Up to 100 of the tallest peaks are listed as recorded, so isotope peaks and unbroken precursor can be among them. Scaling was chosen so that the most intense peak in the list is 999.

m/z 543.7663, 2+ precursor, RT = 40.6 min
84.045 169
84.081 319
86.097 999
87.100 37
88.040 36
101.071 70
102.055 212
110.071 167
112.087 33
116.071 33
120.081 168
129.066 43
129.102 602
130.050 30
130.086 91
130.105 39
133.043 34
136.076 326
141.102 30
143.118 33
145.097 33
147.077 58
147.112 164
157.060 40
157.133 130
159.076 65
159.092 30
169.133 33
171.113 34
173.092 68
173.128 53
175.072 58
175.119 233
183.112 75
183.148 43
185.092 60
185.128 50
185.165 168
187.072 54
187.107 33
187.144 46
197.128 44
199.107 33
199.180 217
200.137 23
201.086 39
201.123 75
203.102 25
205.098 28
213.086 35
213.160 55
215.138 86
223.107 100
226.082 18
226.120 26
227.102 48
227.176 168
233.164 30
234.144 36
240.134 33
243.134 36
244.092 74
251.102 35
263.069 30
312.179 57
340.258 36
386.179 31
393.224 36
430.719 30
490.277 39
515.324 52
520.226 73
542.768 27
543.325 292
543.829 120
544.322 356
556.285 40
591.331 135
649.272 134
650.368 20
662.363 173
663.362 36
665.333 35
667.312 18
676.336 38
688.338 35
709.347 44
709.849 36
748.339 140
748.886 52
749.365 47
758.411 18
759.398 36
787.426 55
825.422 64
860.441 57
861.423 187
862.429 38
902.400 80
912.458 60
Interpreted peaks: 175.119 is y1 +R; 490.277 is y4 +MAL; 591.331 is y5 +T; 662.363 is y6 +A; 825.422 is y7 +Y; 912.458 is y8 +S; 175.072 is b2 +SS; 157.060 is b2-H2O; 244.092 is b3-H2O; 147.077 is a2; 86.097 is imm. L/I; 112.087 is imm. R-NH3; 136.076 is imm. Y; 87.100 is imm. L/I 13C; 663.362 is y6 13C
Match: SSSYATMALR (firm, 99%)
PTMs: none | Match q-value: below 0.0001 | Protein match: Pseudouridylate synthase 7 homolog (A0A7M7G4L4) | Taxon: Nasonia vitripennis

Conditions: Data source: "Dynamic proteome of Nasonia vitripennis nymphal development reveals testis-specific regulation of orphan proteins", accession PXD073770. Sampled organism(s): Nasonia vitripennis. Proteolysis: trypsin. Spectra from Q Exactive HF.